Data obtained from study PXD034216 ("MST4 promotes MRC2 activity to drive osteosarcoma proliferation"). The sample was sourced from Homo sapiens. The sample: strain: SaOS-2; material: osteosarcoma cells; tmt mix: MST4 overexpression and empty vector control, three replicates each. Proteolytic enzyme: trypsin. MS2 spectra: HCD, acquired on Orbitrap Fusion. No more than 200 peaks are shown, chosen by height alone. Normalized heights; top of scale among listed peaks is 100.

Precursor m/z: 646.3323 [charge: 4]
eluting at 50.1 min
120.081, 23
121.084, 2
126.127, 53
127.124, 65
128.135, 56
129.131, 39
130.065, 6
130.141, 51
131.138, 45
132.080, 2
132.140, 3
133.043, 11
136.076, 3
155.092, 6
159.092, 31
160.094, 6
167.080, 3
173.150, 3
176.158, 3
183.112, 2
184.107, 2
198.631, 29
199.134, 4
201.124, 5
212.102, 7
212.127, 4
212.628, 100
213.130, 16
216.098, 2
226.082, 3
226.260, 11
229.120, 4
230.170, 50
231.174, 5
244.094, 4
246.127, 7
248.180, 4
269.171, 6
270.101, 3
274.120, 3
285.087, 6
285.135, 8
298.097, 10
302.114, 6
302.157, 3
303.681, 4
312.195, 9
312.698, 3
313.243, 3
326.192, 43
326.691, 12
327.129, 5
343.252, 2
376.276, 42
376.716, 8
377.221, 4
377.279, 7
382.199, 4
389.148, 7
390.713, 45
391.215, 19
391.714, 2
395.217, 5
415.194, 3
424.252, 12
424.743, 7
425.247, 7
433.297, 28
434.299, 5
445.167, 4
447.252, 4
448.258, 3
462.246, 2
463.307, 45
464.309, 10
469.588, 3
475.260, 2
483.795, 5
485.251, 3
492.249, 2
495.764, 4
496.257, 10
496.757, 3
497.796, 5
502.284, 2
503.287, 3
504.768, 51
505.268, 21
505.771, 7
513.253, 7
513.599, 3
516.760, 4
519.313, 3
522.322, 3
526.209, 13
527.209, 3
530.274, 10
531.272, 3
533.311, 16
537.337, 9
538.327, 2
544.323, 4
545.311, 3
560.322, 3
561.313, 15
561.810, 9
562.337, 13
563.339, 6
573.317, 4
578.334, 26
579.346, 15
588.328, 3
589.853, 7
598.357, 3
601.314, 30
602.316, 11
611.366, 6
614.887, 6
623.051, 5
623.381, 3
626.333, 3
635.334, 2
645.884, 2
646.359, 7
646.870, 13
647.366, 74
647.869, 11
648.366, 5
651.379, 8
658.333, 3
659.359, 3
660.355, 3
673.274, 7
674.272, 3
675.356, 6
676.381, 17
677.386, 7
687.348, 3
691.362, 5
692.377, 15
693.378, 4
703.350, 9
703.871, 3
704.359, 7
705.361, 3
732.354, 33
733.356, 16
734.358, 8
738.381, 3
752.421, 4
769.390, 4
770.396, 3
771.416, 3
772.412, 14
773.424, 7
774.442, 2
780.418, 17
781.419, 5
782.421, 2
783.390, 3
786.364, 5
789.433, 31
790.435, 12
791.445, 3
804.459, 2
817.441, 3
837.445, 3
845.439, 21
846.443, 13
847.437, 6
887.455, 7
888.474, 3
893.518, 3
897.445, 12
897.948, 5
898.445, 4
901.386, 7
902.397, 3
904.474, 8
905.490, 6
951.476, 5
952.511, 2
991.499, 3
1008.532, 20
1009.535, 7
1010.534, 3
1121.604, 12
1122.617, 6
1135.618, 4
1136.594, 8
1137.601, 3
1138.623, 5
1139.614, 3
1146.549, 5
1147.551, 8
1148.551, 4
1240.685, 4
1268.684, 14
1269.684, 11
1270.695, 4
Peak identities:
y1+ +K[TMT6plex] 376.276
y2+ +S 463.307
y3+ +D 578.334
y4+ +N 692.377
y5+ +P 789.433
y5++ 395.217
b1+ +[TMT6plex]-H[Carbamidomethyl] 424.252
b1++ 212.628
b2+ +L 537.337
b2++ 269.171
b3+ +N 651.379
b3++ 326.192
b4+ +E 780.418
b4++ 390.713
b5++ +I 447.252
b6+ +D 1008.532
b6++ 504.768
b7+ +L 1121.604
b7++ 561.313
b8+ +F 1268.684
b10++ +HC[Carbamidomethyl] 783.390
b12++ +ID 897.445
y3-H2O+ 560.322
y4-NH3+ 675.356
y5-H2O+ 771.416
y5-NH3+ 772.412
b4-NH3++ 382.199
b6-NH3+ 991.499
b6-H2O++ 495.764
b6-NH3++ 496.257
b8-NH3++ 626.333
a4+ 752.421
a8+ 1240.685
internal-PN-CO 184.107
internal-ID-CO 201.124
internal-PN 212.102
internal-NE-CO 216.098
internal-NE-H2O 226.082
internal-ID 229.120
internal-NE 244.094
internal-C[Carbamidomethyl]I-CO 246.127
internal-HC[Carbamidomethyl]-CO 270.101
internal-C[Carbamidomethyl]I 274.120
internal-FH 285.135
internal-HC[Carbamidomethyl] 298.097
internal-DPN 327.129
internal-C[Carbamidomethyl]ID 389.148
internal-FHC[Carbamidomethyl] 445.167
internal-HC[Carbamidomethyl]ID 526.209
immonium F 120.081
immonium C(cam) 133.043
cleaved tag 230.170
reporter ion 126.127
reporter ion 127.124
reporter ion 128.135
reporter ion 129.131
reporter ion 130.141
reporter ion 131.138
immonium F isotope 121.084
reporter ion isotope 132.140
b1++ isotope 213.130
cleaved tag isotope 231.174
b3++ isotope 326.691
y1+ isotope 377.279
b4++ isotope 391.215
b4++ 2nd isotope 391.714
y2+ isotope 464.309
b6-NH3++ isotope 496.757
b6++ isotope 505.268
b6++ 2nd isotope 505.771
internal-HC[Carbamidomethyl]ID isotope 527.209
b7++ isotope 561.810
y4+ isotope 693.378
b4+ isotope 781.419
b4+ 2nd isotope 782.421
y5+ isotope 790.435
y5+ 2nd isotope 791.445
b12++ isotope 897.948
b12++ 2nd isotope 898.445
b6+ isotope 1009.535
b6+ 2nd isotope 1010.534
b7+ isotope 1122.617
b8+ isotope 1269.684
b8+ 2nd isotope 1270.695
Possible peptides: {"[TMT6plex]-H[Carbamidomethyl]LNEIDLFHC[Carbamidomethyl]IDPNDSK[TMT6plex]": 0.90}
Modifications: a TMT 6/10/11-plex tag on the N-terminus, carbamidomethylation on H1, carbamidomethylation on C10 and a TMT 6/10/11-plex tag on K17; Formula: C107[13C]8H178N28[15N]2O35S; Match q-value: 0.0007; Protein match: Prostaglandin E synthase 3 (PTGES3, Q15185); Residues: 49-65; Measured neutral mass: 2581.300 Da